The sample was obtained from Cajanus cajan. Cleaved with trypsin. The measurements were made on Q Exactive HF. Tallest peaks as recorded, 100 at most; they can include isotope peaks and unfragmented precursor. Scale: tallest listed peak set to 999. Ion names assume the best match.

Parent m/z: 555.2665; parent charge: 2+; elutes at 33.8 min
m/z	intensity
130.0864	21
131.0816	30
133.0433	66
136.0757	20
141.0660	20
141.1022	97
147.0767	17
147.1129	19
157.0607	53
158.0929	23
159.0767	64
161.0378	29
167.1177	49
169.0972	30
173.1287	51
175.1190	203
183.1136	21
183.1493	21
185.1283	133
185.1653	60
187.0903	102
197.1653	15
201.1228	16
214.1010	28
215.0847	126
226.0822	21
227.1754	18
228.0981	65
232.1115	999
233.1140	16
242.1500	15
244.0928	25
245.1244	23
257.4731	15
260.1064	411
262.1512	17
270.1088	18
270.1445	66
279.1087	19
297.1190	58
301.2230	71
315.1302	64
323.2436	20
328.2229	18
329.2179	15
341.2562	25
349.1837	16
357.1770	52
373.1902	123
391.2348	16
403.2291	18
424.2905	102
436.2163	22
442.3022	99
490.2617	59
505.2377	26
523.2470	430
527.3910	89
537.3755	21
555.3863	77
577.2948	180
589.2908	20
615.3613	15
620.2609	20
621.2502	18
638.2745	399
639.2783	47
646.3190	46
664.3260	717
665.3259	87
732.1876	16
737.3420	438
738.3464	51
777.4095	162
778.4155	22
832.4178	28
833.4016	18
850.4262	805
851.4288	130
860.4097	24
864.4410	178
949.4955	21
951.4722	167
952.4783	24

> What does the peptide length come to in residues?
Residue count: 10.

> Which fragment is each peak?
133.0433 -> a1, 158.0929 -> y1-NH3, 175.1190 -> y1, 232.1115 -> a2, 233.1140 -> a2 M+1, 245.1244 -> y2-NH3, 260.1064 -> b2, 262.1512 -> y2, 349.1837 -> y3, 373.1902 -> b3, 436.2163 -> y4, 505.2377 -> y5-H2O, 523.2470 -> y5, 620.2609 -> y6-H2O, 621.2502 -> y6-NH3, 638.2745 -> y6, 639.2783 -> y6 M+1, 737.3420 -> y7, 738.3464 -> y7 M+1, 832.4178 -> y8-H2O, 833.4016 -> y8-NH3, 850.4262 -> y8, 851.4288 -> y8 M+1, 949.4955 -> y9

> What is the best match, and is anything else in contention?
C[+57.0215]VLVDSSSSR, probability 0.99

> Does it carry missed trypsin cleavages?
Count: 0.

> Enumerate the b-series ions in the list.
b2 and b3.